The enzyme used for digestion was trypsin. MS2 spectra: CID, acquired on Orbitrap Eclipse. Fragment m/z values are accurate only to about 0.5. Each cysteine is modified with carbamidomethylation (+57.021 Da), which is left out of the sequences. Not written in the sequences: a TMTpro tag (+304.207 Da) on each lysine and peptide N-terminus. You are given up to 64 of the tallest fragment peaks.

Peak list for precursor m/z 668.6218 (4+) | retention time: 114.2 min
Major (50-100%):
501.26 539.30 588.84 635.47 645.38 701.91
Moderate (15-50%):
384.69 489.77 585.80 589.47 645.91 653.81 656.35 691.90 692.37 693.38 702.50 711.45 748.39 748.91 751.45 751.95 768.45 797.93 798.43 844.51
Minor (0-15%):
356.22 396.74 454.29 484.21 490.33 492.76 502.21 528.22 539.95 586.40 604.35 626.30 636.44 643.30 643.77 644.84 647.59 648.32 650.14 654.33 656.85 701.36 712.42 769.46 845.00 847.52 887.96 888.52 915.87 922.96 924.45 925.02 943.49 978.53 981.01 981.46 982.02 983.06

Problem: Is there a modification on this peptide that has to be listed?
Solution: None to report.

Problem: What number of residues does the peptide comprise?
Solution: Number of residues: 23.

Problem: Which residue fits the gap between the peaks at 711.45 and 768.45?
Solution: That is a gap of 57.00, so it matches glycine (G) (residue mass 57.02).

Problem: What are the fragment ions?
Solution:
501.26: y4
711.45: y6 +PL
356.22: y6²⁺
768.45: y7 +G
492.76: y9²⁺ +SE
585.80: y11²⁺ +DA
635.47: y12²⁺ +V
691.90: y13²⁺ +L
748.39: y14²⁺ +L
797.93: y15²⁺ +V
847.52: y16²⁺ +V
978.53: b7
701.91: b11²⁺
751.45: b12²⁺ +V
844.51: b14²⁺ +DA
887.96: b15²⁺ +S
484.21: y4-NH3
943.49: b16-H2O²⁺
981.01: b17²⁺ or y19-H2O²⁺
502.21: y4 M+1
712.42: y6 M+1
769.46: y7 M+1

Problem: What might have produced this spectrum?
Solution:
#1 GLSMVDAVVLLVDASEGPLPQTR | 99%

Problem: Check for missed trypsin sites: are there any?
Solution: None.

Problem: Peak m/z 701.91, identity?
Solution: The ion b11²⁺ gives the peak at m/z 701.91; it corresponds to the first 11 residues (GLSMVDAVVLL), charge 2+.

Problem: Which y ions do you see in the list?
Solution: y4, y6, y7, y9, y11, y12, y13, y14, y15 and y16.

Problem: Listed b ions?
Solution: b7, b11, b12, b14 and b15.